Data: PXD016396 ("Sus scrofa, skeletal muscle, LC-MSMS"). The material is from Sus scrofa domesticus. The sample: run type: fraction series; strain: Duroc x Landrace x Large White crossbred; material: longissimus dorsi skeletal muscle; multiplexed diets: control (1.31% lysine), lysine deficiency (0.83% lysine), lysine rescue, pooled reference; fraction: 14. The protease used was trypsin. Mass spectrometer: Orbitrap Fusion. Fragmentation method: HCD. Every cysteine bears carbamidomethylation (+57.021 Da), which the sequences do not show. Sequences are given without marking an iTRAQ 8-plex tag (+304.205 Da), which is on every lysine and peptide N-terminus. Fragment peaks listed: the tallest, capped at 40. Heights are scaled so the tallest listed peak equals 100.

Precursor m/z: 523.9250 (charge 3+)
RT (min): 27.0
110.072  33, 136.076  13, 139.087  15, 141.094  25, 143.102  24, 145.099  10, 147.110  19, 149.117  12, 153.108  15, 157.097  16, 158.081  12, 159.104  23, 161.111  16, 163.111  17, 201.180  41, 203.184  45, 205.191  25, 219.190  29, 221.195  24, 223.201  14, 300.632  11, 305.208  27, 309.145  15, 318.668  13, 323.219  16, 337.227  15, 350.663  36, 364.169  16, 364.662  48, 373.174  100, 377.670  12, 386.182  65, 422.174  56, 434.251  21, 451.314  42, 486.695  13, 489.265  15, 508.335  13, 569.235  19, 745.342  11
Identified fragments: no ion series assigned
Hits: no reliable match
Observed mass: 1568.753 Da